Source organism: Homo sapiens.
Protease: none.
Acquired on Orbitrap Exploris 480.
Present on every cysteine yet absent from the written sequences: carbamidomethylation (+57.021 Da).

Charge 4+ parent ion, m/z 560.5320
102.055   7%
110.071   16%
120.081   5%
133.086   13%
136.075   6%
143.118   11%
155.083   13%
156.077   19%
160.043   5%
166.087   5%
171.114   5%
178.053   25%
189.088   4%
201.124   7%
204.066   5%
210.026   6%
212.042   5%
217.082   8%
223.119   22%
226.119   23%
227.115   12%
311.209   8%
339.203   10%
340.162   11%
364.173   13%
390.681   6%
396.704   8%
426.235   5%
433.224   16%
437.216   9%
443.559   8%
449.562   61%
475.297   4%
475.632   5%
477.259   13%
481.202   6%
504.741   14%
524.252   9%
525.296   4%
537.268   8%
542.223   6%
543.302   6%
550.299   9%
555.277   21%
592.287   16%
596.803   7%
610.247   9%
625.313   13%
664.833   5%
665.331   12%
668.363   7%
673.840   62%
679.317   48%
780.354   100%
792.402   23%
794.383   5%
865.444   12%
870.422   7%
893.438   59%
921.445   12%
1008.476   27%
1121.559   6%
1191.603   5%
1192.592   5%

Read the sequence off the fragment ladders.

Precursor: m/z 560.5320; charge: 4+; neutral mass: 2238.099 Da.

y ladder (C-terminus first), start = water + proton (19.018):
y1 156.077: +137.059 = H
y2 227.115: +71.038 = A
y3 364.173: +137.058 = H
y4 477.259: +113.086 = L/I
y5 592.287: +115.028 = D
y6 679.317: +87.030 = S
y7 792.402: +113.085 = L/I
y8 921.445: +129.043 = E
y9 1008.476: +87.031 = S
y10 1121.559: +113.083 = L/I
y11 1192.592: +71.033 = A
Subtracting the last y ion from MH+: 1046.51 = an unresolved gap

From the N-terminus, the b series, with one proton (1.007) as its origin:
b2 171.114: +170.107 = tentatively A + V, or G + L/I, order unknown
b4 437.216: +266.102 = tentatively E + H, order unknown
b5 550.299: +113.083 = L/I
b6 665.331: +115.032 = D
b7 780.354: +115.023 = D
b8 893.438: +113.084 = L/I

From b 893.438, y 1192.592 and the neutral mass: 154.08 = tentatively G + P, order unknown

Sequence with mass gaps: <gap 170.107><gap 266.102>LDDL<gap 154.08>ALSELSDLHAH. Each L may be isoleucine.

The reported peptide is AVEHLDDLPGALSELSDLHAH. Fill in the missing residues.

AV weighs 170.106, for the gap of 170.107.
EH weighs 266.102, for the gap of 266.102.
PG weighs 154.074, for the gap of 154.08.
Peptide mass: 2238.092 Da (calculated).

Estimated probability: 0.99
Annotation: 102.06 (imm E) | 110.07 (imm H) | 143.12 (a2) | 155.08 (int. PG) | 156.08 (y1) | 171.11 (b2) | 189.09 (int. SE-CO) | 201.12 (int. LS) | 217.08 (int. SE) | 226.12 (int. PGA) | 227.12 (y2) | 339.20 (int. LPGA) | 340.16 (y6++) | 364.17 (y3) | 390.68 (b7++) | 396.70 (y7++) | 426.24 (int. PGALS) | 437.22 (b4) | 449.56 (y13+++) | 477.26 (y4) | 481.20 (int. HLDD) | 504.74 (y9++) | 550.30 (b5) | 555.28 (int. PGALSE) | 592.29 (y5) | 596.80 (y11++) | 625.31 (y12++) | 664.83 (y13-H2O++) | 665.33 (b6) | 673.84 (y13++) | 679.32 (y6) | 780.35 (b7) | 792.40 (y7) | 865.44 (a8) | 893.44 (b8) | 921.45 (y8) | 1008.48 (y9) | 1121.56 (y10) | 1192.59 (y11)